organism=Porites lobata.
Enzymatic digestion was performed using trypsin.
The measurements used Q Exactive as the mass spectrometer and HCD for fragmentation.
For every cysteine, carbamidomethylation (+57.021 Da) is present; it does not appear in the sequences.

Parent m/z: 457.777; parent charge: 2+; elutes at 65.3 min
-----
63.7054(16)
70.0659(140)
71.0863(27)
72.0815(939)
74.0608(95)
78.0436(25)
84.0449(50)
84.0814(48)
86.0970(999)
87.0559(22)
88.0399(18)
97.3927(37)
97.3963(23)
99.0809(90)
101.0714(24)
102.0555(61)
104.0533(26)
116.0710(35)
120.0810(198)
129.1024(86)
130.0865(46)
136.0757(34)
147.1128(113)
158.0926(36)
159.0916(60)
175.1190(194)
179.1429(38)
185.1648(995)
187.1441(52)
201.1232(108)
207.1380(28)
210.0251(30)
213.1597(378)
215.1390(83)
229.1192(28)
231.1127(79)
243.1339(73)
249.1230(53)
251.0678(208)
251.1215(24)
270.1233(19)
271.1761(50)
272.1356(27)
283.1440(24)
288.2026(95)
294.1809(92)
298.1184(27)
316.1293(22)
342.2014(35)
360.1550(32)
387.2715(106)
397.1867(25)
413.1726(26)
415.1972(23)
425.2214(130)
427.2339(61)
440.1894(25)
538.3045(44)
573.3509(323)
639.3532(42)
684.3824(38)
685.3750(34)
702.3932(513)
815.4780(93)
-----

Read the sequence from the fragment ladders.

The precursor at m/z 457.777 with charge 2+ has a neutral mass of 913.539 Da.

y series, read from the C-terminus, beginning at water plus a proton (19.018):
y1 175.1190: +156.1012 = R
y2 288.2026: +113.0836 = L/I
y3 387.2715: +99.0689 = V
y4 573.3509: +186.0794 = W
y5 702.3932: +129.0423 = E
y6 815.4780: +113.0848 = L/I
From the end of the y ladder to the whole peptide (MH+): 99.07 = V

For the b series, read from the N-terminus and start from a proton (1.007):
b2 213.1597: +212.1524 = a mass that would fit L/I + V
b3 342.2014: +129.0417 = E

The matched peptide is VLEWVIR, calculated mass 913.539 Da. Note that the steps do not separate L from I.

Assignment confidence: confident, 99%
Peak annotations: 72.0815 immonium V | 84.0449 immonium E-H2O | 86.0970 immonium L/I | 102.0555 immonium E | 158.0926 y1-NH3 | 159.0916 immonium W | 175.1190 y1 | 185.1648 a2 | 213.1597 b2 | 215.1390 int LE-CO | 243.1339 int LE | 271.1761 y2-NH3 | 288.2026 y2 | 298.1184 int EW-H2O | 316.1293 int EW | 342.2014 b3 | 387.2715 y3 | 397.1867 int EWV-H2O | 415.1972 int EWV | 573.3509 y4 | 684.3824 y5-H2O | 702.3932 y5 | 815.4780 y6